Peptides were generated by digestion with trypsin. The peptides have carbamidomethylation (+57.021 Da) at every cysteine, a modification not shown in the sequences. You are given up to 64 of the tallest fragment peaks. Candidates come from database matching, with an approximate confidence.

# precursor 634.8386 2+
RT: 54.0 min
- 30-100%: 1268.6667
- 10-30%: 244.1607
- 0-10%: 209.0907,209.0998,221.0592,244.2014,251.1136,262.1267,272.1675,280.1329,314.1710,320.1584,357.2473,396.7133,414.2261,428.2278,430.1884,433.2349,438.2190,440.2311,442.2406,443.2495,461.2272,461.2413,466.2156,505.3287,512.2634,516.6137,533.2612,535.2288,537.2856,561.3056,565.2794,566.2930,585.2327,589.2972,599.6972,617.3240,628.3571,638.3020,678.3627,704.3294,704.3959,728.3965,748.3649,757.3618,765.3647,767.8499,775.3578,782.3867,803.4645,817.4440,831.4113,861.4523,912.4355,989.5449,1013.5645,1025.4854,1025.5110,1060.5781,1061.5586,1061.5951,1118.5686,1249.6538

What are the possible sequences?
HAAWVAEFLPK
Certainty: 0.99

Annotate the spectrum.
244.1607,y2
357.2473,y3
704.3959,y6
803.4645,y7
989.5449,y8
1060.5781,y9
209.0998,b2
466.2156,b4
565.2794,b5
765.3647,b7
912.4355,b8
1025.5110,b9
262.1267,b3-H2O
438.2190,a4
1268.6667,prec
428.2278,internal AAWV

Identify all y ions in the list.
y2, y3, y6, y7, y8 and y9.

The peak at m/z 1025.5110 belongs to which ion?
Assignment for m/z 1025.5110: b9, i.e. the first 9 residues (HAAWVAEFL), charge 1+.